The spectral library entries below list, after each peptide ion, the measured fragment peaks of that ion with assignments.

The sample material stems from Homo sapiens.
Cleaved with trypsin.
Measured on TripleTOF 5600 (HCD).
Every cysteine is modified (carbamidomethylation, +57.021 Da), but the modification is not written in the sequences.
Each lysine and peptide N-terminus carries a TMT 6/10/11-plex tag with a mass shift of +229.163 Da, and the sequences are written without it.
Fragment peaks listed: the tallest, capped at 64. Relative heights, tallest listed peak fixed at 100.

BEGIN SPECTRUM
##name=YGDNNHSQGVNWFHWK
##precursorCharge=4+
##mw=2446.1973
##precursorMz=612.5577
m_z 110.072, ab 100, label imm(H)
m_z 120.081, ab 26, label imm(F)
m_z 136.076, ab 7, label imm(Y)
m_z 159.092, ab 48, label imm(W)
m_z 175.119, ab 7
m_z 175.157, ab 4
m_z 178.324, ab 5
m_z 178.344, ab 7
m_z 188.160, ab 6
m_z 216.098, ab 6, label SQ internal
m_z 230.171, ab 60, label cleaved tag
m_z 248.182, ab 19
m_z 271.141, ab 3, label GVN internal
m_z 273.122, ab 5, label SQG internal
m_z 285.136, ab 4, label FH internal
m_z 296.152, ab 6, label HW-CO internal
m_z 315.261, ab 7
m_z 324.147, ab 5, label HW internal
m_z 343.256, ab 9
m_z 350.212, ab 11, label y3++
m_z 376.277, ab 64, label y1+
m_z 393.235, ab 7, label b1+
m_z 434.696, ab 4
m_z 443.209, ab 10
m_z 450.257, ab 4, label b2+
m_z 451.721, ab 11
m_z 457.208, ab 6, label b6-NH3++
m_z 465.718, ab 8, label b6++
m_z 486.231, ab 4
m_z 500.229, ab 8, label b7-H2O++
m_z 504.336, ab 4
m_z 508.741, ab 4
m_z 509.238, ab 10, label b7++
m_z 515.312, ab 4
m_z 517.747, ab 3
m_z 532.272, ab 5
m_z 555.746, ab 3
m_z 562.357, ab 79, label y2+
m_z 564.261, ab 9, label b8-H2O++
m_z 565.283, ab 32, label b3+
m_z 570.382, ab 7
m_z 571.385, ab 10
m_z 573.264, ab 5, label b8++
m_z 584.754, ab 3
m_z 592.768, ab 4, label b9-H2O++
m_z 593.261, ab 8, label b9-NH3++
m_z 601.774, ab 26, label b9++
m_z 628.799, ab 5
m_z 637.312, ab 7
m_z 651.314, ab 9, label b10++
m_z 679.327, ab 17, label b4+
m_z 696.354, ab 5
m_z 699.414, ab 26, label y3+
m_z 699.820, ab 7, label b11-NH3++
m_z 708.331, ab 14, label b11++
m_z 748.353, ab 4
m_z 757.433, ab 4
m_z 765.374, ab 14, label a5+
m_z 793.369, ab 43, label b5+
m_z 846.481, ab 8, label y4+
m_z 881.598, ab 3
m_z 902.436, ab 4, label a6+
m_z 930.430, ab 7, label b6+
m_z 1067.536, ab 3
END SPECTRUM
Posterior probability: 0.99

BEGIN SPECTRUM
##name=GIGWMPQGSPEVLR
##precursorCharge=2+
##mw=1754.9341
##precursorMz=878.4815
m_z 110.071, ab 4
m_z 115.086, ab 3
m_z 120.080, ab 4
m_z 136.076, ab 3
m_z 150.617, ab 4
m_z 155.126, ab 3
m_z 156.123, ab 3
m_z 157.096, ab 3
m_z 157.133, ab 3
m_z 158.092, ab 6, label y1-NH3+
m_z 159.091, ab 10, label imm(W)
m_z 159.133, ab 4
m_z 173.149, ab 6
m_z 175.119, ab 21, label y1+
m_z 175.156, ab 5
m_z 178.323, ab 3
m_z 178.343, ab 7
m_z 183.112, ab 3
m_z 186.153, ab 8
m_z 188.160, ab 14
m_z 226.118, ab 7
m_z 227.103, ab 9
m_z 229.168, ab 3
m_z 230.170, ab 100, label cleaved tag
m_z 231.097, ab 3
m_z 241.082, ab 4
m_z 245.077, ab 5
m_z 248.181, ab 13
m_z 259.197, ab 4, label a1+
m_z 283.140, ab 3, label PQG internal
m_z 287.192, ab 15, label b1+
m_z 313.244, ab 4
m_z 315.260, ab 4
m_z 326.173, ab 5, label PEV internal
m_z 333.189, ab 4
m_z 343.255, ab 8
m_z 370.174, ab 4, label PQGS internal
m_z 372.282, ab 8, label a2+
m_z 376.277, ab 11
m_z 388.242, ab 3
m_z 400.277, ab 8, label b2+
m_z 414.293, ab 6
m_z 457.300, ab 13, label b3+
m_z 517.291, ab 2
m_z 542.353, ab 15
m_z 543.364, ab 3
m_z 559.288, ab 3
m_z 613.367, ab 4, label y5+
m_z 615.383, ab 15, label a4+
m_z 632.313, ab 14
m_z 643.380, ab 13, label b4+
m_z 655.439, ab 7
m_z 733.363, ab 3
m_z 746.425, ab 3, label a5+
m_z 757.426, ab 3, label y7+
m_z 761.355, ab 7
m_z 774.424, ab 10, label b5+
m_z 784.480, ab 5
m_z 860.433, ab 3
m_z 913.524, ab 5
m_z 982.539, ab 7, label y9+
m_z 1042.566, ab 3
m_z 1113.568, ab 4, label y10+
m_z 1600.837, ab 7
END SPECTRUM
Posterior probability: 0.90

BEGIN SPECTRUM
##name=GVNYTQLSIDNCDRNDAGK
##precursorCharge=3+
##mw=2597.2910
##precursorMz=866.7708
m_z 110.071, ab 6
m_z 136.076, ab 6, label imm(Y)
m_z 173.129, ab 6
m_z 173.149, ab 11
m_z 175.119, ab 20
m_z 178.338, ab 45
m_z 186.153, ab 15
m_z 188.158, ab 6
m_z 201.123, ab 6
m_z 229.167, ab 7
m_z 230.115, ab 5
m_z 230.170, ab 100, label cleaved tag
m_z 240.134, ab 6
m_z 247.197, ab 20
m_z 248.181, ab 8
m_z 250.119, ab 6
m_z 259.197, ab 13, label a1+
m_z 272.135, ab 13
m_z 278.114, ab 5
m_z 287.192, ab 33, label b1+
m_z 358.266, ab 33, label a2+
m_z 376.278, ab 11, label y1+
m_z 386.181, ab 6, label DRN internal
m_z 386.261, ab 22, label b2+
m_z 401.273, ab 13
m_z 433.299, ab 13, label y2+
m_z 445.260, ab 8, label y6++
m_z 472.310, ab 11, label a3+
m_z 489.281, ab 6
m_z 500.305, ab 39, label b3+
m_z 504.335, ab 24, label y3+
m_z 619.365, ab 9, label y4+
m_z 635.375, ab 19, label a4+
m_z 639.811, ab 10, label y9++
m_z 659.385, ab 46
m_z 663.371, ab 18, label b4+
m_z 671.359, ab 10
m_z 688.384, ab 15
m_z 717.365, ab 6
m_z 720.396, ab 6
m_z 733.412, ab 8, label y5+
m_z 734.395, ab 14
m_z 736.409, ab 6
m_z 746.415, ab 10, label b5-H2O+
m_z 764.415, ab 14, label b5+
m_z 775.283, ab 8
m_z 781.438, ab 7
m_z 845.452, ab 25
m_z 858.452, ab 9
m_z 864.483, ab 9, label a6+
m_z 888.477, ab 6
m_z 889.508, ab 6, label y6+
m_z 892.478, ab 19, label b6+
m_z 921.363, ab 7
m_z 1031.532, ab 7
m_z 1045.531, ab 27
m_z 1057.504, ab 12
m_z 1074.545, ab 9
m_z 1106.470, ab 9
m_z 1123.494, ab 15
m_z 1261.588, ab 6, label y9-NH3+
m_z 1332.640, ab 14
m_z 1514.749, ab 6
m_z 1532.779, ab 8
END SPECTRUM
Posterior probability: 0.99